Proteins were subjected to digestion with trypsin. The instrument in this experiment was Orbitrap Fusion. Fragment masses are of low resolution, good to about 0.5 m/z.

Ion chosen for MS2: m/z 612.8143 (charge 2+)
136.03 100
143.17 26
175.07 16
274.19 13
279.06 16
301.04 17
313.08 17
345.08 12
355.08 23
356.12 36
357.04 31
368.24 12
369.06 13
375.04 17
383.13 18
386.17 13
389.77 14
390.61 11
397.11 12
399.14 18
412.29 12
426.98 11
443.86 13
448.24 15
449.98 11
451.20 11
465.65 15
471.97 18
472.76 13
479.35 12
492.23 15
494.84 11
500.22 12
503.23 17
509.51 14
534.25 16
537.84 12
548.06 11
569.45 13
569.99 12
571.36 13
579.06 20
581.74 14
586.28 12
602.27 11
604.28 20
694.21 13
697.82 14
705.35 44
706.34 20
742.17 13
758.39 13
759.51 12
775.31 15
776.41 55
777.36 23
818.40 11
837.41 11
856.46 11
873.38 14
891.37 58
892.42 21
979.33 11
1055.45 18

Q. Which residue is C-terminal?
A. Arginine, symbol R.

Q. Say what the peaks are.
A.
175.07  y1
274.19  y2
375.04  y3
503.23  y4
604.28  y5
705.35  y6
776.41  y7
891.37  y8
586.28  y5-H2O
758.39  y7-H2O
873.38  y8-H2O
492.23  a5
136.03  imm(Y)
706.34  y6 isotope
777.36  y7 isotope
892.42  y8 isotope

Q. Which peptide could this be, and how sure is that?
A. GLYDATTQTVR (prob. 99%)